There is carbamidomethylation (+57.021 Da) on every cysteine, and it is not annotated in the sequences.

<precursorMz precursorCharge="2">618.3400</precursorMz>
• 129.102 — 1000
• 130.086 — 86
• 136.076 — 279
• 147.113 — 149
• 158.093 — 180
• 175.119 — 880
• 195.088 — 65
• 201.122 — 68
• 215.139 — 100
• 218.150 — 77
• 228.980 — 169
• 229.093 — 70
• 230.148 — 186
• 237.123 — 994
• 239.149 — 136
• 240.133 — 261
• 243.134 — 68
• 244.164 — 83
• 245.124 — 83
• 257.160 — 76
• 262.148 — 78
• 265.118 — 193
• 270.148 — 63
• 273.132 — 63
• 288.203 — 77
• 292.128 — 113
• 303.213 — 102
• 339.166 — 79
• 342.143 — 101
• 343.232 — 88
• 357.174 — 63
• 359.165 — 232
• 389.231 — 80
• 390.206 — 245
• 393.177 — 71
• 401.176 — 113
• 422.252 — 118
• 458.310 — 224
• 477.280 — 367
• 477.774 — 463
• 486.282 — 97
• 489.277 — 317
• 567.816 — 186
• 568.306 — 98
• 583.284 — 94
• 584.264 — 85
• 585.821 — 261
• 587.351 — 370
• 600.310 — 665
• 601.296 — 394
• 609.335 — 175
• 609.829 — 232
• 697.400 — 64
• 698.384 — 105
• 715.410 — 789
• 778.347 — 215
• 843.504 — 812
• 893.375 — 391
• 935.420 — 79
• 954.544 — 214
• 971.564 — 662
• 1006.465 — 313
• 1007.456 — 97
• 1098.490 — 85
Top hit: TYQKQEGLLR - 0.99
PTMs: none; Chemical formula: C54H90N16O17; Theoretical neutral mass: 1234.6670 Da; Backbone bonds with an ion: 8 of 9; Observed mass: 1234.665 Da
Labelled peaks:
• 129.102 — 1000 "none"
• 130.086 — 86 "none"
• 136.076 — 279 "imm. Y"
• 147.113 — 149 "none"
• 158.093 — 180 "y(1)-NH3"
• 175.119 — 880 "y(1)"
• 195.088 — 65 "none"
• 201.122 — 68 "none"
• 215.139 — 100 "none"
• 218.150 — 77 "none"
• 228.980 — 169 "none"
• 229.093 — 70 "none"
• 230.148 — 186 "none"
• 237.123 — 994 "a(2)"
• 239.149 — 136 "none"
• 240.133 — 261 "none"
• 243.134 — 68 "none"
• 244.164 — 83 "none"
• 245.124 — 83 "none"
• 257.160 — 76 "internal QK"
• 262.148 — 78 "none"
• 265.118 — 193 "b(2)"
• 270.148 — 63 "none"
• 273.132 — 63 "none"
• 288.203 — 77 "y(2)"
• 292.128 — 113 "internal YQ"
• 303.213 — 102 "none"
• 339.166 — 79 "none"
• 342.143 — 101 "none"
• 343.232 — 88 "none"
• 357.174 — 63 "none"
• 359.165 — 232 "none"
• 389.231 — 80 "none"
• 390.206 — 245 "none"
• 393.177 — 71 "b(3)"
• 401.176 — 113 "none"
• 422.252 — 118 "y(7)^2+"
• 458.310 — 224 "y(4)"
• 477.280 — 367 "y(8)-H2O^2+"
• 477.774 — 463 "y(8)-NH3^2+"
• 486.282 — 97 "y(8)^2+"
• 489.277 — 317 "none"
• 567.816 — 186 "y(9)^2+"
• 568.306 — 98 "none"
• 583.284 — 94 "none"
• 584.264 — 85 "none"
• 585.821 — 261 "none"
• 587.351 — 370 "y(5)"
• 600.310 — 665 "none"
• 601.296 — 394 "none"
• 609.335 — 175 "precursor-H2O^2+"
• 609.829 — 232 "precursor-NH3^2+"
• 697.400 — 64 "y(6)-H2O"
• 698.384 — 105 "y(6)-NH3"
• 715.410 — 789 "y(6)"
• 778.347 — 215 "none"
• 843.504 — 812 "y(7)"
• 893.375 — 391 "none"
• 935.420 — 79 "none"
• 954.544 — 214 "y(8)-NH3"
• 971.564 — 662 "y(8)"
• 1006.465 — 313 "none"
• 1007.456 — 97 "none"
• 1098.490 — 85 "none"

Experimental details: Sample conditions: organism: Metallosphaera javensis and Candidatus Micrarchaeota ARM-1; material: whole cells; treatment: co-culture with symbiont ARM-1. Digest: trypsin. Instrument = Orbitrap Exploris 480; fragmentation = HCD.